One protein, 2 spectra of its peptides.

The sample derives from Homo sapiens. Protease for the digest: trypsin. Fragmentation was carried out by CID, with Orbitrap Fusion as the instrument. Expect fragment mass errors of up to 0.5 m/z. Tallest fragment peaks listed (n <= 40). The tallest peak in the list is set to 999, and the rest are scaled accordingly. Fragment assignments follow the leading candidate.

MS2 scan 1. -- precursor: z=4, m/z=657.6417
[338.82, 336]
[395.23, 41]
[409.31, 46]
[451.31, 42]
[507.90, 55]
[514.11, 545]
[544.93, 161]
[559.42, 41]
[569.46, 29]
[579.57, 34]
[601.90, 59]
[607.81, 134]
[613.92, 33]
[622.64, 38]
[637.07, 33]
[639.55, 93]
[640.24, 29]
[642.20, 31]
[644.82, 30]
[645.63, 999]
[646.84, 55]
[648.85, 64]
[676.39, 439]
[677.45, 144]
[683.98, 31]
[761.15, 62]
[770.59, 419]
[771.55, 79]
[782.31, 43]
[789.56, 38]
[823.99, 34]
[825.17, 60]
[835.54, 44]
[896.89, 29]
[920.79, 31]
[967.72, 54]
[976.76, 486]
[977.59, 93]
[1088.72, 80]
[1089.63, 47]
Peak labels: y3^2 at 338.82, y1 at 451.31, y2 at 579.57, y3 at 676.39, y3 iso1 at 677.45, y8^2 at 761.15, b10^2 at 770.59, y4 at 789.56, y9^2 at 825.17, b6 at 835.54, b14^2 at 976.76, y7 at 1088.72
Best candidate: [TMTpro]-ISSATASGQK[TMTpro]PTTLPQK[TMTpro]
Probability correct: 99%

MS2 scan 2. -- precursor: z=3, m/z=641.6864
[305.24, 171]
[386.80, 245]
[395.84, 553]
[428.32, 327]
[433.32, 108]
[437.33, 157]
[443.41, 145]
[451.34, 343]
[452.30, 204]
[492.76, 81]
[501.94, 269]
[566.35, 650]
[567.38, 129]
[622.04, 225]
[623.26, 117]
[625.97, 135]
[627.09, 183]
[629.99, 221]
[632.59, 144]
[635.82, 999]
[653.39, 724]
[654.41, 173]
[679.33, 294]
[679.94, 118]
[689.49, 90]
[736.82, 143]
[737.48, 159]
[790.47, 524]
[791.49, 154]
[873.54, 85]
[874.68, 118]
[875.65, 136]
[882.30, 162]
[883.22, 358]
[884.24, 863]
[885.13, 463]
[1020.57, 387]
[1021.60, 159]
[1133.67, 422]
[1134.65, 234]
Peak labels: y4^2 or b4^2 at 395.84, b1 at 433.32, b5-18^2 at 437.33, y5-18^2 at 443.41, y1 at 451.34, b6-18^2 at 501.94, y2 at 566.35, b8-18^2 at 627.09, y3 at 653.39, y3 iso1 at 654.41, b9^2 at 679.33, b3 at 689.49, b10^2 at 736.82, y4 or b4 at 790.47, b5-18 at 873.54, b6 at 1020.57, b6 iso1 at 1021.60, y7 or b7 at 1133.67
Best candidate: [TMTpro]-QQQTTEIHSDK[TMTpro]
Probability correct: 99%

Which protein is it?
Tubulin polyglutamylase TTLL5 (TTLL5, Q6EMB2).

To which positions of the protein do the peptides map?
QQQTTEIHSDK (855-865), ISSATASGQKPTTLPQK (1198-1214).

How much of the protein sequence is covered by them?
2% of the sequence (28 out of 1281 residues).